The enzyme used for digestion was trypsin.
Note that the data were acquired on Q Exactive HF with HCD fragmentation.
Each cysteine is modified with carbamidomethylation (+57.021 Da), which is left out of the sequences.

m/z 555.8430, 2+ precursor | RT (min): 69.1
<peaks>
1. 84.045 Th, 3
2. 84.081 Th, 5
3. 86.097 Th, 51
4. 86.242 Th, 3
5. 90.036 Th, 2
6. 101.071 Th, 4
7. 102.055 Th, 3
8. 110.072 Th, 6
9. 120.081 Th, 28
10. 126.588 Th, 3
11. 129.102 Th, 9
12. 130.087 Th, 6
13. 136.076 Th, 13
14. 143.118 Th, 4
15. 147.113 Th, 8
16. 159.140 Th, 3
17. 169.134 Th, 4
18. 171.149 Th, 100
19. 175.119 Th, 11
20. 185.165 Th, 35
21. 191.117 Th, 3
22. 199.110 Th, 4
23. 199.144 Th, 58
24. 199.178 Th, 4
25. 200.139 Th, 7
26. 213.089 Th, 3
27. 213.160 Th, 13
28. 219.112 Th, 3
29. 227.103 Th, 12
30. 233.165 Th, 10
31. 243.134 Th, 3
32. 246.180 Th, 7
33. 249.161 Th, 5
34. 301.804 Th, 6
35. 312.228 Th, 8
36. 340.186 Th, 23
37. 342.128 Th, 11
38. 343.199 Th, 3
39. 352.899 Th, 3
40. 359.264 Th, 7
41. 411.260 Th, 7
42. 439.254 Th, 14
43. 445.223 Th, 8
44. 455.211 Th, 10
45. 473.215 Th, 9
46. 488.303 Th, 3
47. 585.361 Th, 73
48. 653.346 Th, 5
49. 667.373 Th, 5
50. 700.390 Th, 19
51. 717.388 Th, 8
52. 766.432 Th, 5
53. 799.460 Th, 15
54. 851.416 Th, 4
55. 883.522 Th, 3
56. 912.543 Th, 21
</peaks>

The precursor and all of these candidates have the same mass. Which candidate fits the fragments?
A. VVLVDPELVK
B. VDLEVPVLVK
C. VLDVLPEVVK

A, VVLVDPELVK.

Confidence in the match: confident, 99%
Interpreted peaks:
84.045	immonium E-H2O
84.081	immonium K-NH3
86.097	immonium L/I
102.055	immonium E
129.102	y1-H2O
130.087	y1-NH3
147.113	y1
171.149	a2
185.165	VL-CO internal
199.110	PE-CO internal
199.144	b2
213.089	DP internal
213.160	VL internal
227.103	PE internal
243.134	EL internal
246.180	y2
312.228	b3
340.186	PEL internal
342.128	DPE internal
359.264	y3
439.254	PELV internal
455.211	DPEL internal
488.303	y4
585.361	y5
700.390	y6
799.460	y7
912.543	y8